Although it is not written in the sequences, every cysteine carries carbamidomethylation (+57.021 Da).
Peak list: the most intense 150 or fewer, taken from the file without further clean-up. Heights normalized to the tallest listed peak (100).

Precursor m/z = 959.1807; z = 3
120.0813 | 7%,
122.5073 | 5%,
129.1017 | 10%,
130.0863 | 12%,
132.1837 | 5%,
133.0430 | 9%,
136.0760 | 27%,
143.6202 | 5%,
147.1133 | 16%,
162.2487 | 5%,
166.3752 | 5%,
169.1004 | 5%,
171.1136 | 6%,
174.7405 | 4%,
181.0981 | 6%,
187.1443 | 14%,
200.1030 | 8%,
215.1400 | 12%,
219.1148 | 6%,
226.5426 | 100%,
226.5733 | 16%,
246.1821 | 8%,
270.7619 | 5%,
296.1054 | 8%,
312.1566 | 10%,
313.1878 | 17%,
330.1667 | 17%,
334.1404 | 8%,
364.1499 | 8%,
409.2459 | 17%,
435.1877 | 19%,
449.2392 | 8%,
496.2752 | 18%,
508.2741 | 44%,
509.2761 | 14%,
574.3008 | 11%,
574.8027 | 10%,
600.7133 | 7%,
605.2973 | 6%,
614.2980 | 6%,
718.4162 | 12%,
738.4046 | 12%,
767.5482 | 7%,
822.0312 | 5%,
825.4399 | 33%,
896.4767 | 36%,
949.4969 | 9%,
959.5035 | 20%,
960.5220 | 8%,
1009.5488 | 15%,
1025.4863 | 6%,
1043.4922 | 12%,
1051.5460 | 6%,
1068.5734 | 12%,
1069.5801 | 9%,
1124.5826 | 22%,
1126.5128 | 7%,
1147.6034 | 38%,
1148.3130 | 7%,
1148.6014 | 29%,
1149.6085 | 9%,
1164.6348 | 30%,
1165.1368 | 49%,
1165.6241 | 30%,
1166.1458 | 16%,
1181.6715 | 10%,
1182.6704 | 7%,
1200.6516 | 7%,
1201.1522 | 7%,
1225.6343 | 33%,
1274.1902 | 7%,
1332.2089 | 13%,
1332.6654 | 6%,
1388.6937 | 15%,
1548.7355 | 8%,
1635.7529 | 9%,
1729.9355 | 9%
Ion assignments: imm F at 120.0813, y1-H2O at 129.1017, y1-NH3 at 130.0863, imm Y at 136.0760, y1 at 147.1133, a2 at 187.1443, b2 at 215.1400, b3-H2O at 312.1566, b3 at 330.1667, DFA internal at 334.1404, TDF internal at 364.1499, PIPT internal at 409.2459, TDFA internal at 435.1877, y4 at 508.2741, y4 iso1 at 509.2761, y11++ at 574.3008, y11++ iso1 at 574.8027, y6 at 718.4162, y9 at 949.4969, y11 at 1147.6034, y11 iso1 at 1148.6014, y11 iso2 at 1149.6085, y22++ at 1164.6348, y22++ iso1 at 1165.1368
Top hit: ITDFAPTAERPFVLGLPTGSSPIPTYK - high
PTMs: none
Molecular formula: C134H207N31O39
Bond coverage: 8 of 26
Neutral mass: 2874.520 Da

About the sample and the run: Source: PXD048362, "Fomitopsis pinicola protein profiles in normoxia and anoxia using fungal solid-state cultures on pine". Source species: Fomitopsis pinicola. enzyme=trypsin. These spectra were measured on Orbitrap Exploris 480.